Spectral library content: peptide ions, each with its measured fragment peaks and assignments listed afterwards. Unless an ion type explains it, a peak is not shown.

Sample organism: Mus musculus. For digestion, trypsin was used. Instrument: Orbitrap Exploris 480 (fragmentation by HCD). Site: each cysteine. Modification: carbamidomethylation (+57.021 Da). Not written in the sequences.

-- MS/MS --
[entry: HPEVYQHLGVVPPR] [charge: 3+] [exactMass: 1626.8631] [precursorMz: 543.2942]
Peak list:
874.529=8 y8
754.349=18 b6
737.473=18 y7
736.340=10 b6-H2O
624.382=53 y6
468.294=8 y4
446.209=10 b7++
369.224=18 y3
352.198=14 y3-NH3
235.120=10 b2
175.119=10 y1
136.076=91 immonium Y
110.071=100 immonium H
How sure: confident, 99%

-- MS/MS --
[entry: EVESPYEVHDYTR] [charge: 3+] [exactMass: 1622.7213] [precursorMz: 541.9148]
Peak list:
1082.489=26 y8
919.427=45 y7
790.383=37 y6
691.315=53 y5
590.274=41 y9++
554.256=28 y4
439.230=22 y3
390.166=23 internal-PYE
346.162=16 y5++
261.123=15 internal-PY
233.128=27 internal-PY-CO
229.118=20 b2
211.107=20 b2-H2O
201.123=100 a2
175.119=26 y1
136.076=63 immonium Y
110.071=26 immonium H
How sure: confident, 99%

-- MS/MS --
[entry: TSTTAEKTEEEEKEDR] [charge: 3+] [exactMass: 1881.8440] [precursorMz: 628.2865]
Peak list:
1164.502=76 y9
1063.459=34 y8
934.406=33 y7
848.388=45 y14++ M+1
847.880=34 y14++
805.369=26 y6
797.365=54 b14++
746.844=60 y12++
711.322=26 y11++
676.322=28 y5
646.802=46 y10++
565.592=20 y14+++
547.285=34 y4
419.188=28 y3
290.146=34 y2
272.127=29 b3-H2O
189.087=55 b2
175.119=100 y1
171.077=26 b2-H2O
161.092=90 a2
112.087=20 immonium R-NH3
How sure: confident, 99%

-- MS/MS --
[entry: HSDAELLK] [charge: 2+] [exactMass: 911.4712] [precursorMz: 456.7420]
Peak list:
653.284=9 b6
625.296=4 a6
540.203=13 b5
260.197=5 y2
225.098=4 b2
147.113=38 y1
130.086=22 y1-NH3
129.102=30 y1-H2O
110.071=100 immonium H
How sure: confident, 99%

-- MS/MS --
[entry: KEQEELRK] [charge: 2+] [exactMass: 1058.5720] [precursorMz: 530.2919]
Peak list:
931.486=66 y7
913.469=11 b7
802.442=47 y6
785.407=16 y6-NH3
784.422=10 y6-H2O
674.372=28 y5
545.342=12 y4
521.781=24 precursor-NH3++
466.247=44 y7++
457.732=11 y7-NH3++
457.236=14 b7++
416.299=17 y3
240.134=24 b2-H2O
230.150=14 a2
147.113=30 y1
130.087=17 y1-NH3
129.102=100 y1-H2O
How sure: confident, 99%